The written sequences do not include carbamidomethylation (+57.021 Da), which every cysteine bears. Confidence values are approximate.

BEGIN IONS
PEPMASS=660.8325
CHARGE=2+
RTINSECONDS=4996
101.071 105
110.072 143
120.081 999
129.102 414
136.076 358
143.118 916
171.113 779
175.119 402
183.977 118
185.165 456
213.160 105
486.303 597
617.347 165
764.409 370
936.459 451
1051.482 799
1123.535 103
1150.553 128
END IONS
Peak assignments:
* 120.081 = immonium F
* 143.118 = a2
* 1051.482 = y9
* 171.113 = b2
* 486.303 = y4
* 185.165 = int(LV-CO)
* 936.459 = y8
* 175.119 = y1
* 764.409 = y6
* 617.347 = y5
* 1150.553 = y10
* 213.160 = int(LV)
Top hit: GLVDGDFMPLTR, almost certain, 99%
Modified residues: none; Formula: C58H93N15O18S; Monoisotopic mass: 1319.6544 Da; Share of listed intensity explained: 83%; Backbone bonds with an ion: 7 of 11; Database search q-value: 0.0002; Protein match: 6-phosphofructokinase (NMQ05_10515, A0ACD4B289)

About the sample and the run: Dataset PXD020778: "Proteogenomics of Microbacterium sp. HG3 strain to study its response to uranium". The sample analysed here came from Microbacterium sp. Conditions of this sample: strain: HG3. Protease used: trypsin. Recorded on Q Exactive HF.